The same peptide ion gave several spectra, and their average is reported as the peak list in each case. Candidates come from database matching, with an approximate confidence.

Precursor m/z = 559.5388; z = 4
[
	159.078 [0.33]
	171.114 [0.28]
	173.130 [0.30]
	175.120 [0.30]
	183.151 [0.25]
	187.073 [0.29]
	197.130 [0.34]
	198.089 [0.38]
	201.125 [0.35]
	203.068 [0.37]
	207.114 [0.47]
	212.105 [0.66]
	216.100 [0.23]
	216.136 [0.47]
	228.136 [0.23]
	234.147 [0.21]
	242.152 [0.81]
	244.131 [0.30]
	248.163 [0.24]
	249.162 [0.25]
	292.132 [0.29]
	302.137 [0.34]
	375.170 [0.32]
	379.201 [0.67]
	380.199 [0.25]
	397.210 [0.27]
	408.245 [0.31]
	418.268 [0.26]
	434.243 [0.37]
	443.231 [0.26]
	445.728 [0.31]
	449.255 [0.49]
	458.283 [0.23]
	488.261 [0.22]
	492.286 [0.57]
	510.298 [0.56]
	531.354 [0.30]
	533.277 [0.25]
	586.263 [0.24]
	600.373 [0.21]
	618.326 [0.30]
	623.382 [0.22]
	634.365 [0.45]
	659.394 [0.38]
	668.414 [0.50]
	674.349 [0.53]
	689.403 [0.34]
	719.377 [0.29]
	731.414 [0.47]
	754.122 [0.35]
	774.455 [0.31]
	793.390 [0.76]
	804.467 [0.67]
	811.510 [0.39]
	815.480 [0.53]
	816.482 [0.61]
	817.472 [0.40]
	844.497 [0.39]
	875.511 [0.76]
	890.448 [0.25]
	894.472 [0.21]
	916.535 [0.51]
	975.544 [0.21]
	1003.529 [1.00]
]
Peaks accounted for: 207.114 = a2; 216.136 = y2-H2O; 234.147 = y2; 379.201 = y3-H2O; 380.199 = y3-H2O 13C; 397.210 = y3; 434.243 = b4; 492.286 = y4-H2O; 510.298 = y4; 618.326 = b6; 623.382 = y5; 731.414 = b7; 894.472 = b8
Candidate sequences:
- AYKAPSLYQTN(deam)PNYILYSK | tentative, 60%
- AYKAPSLYQTNPN(deam)YILYSK | speculative, 30%
Same sequence; the site is what is uncertain.
Protein's organism: Escherichia coli

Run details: The analysed material came from Escherichia coli. The experiment used HCD for fragmentation.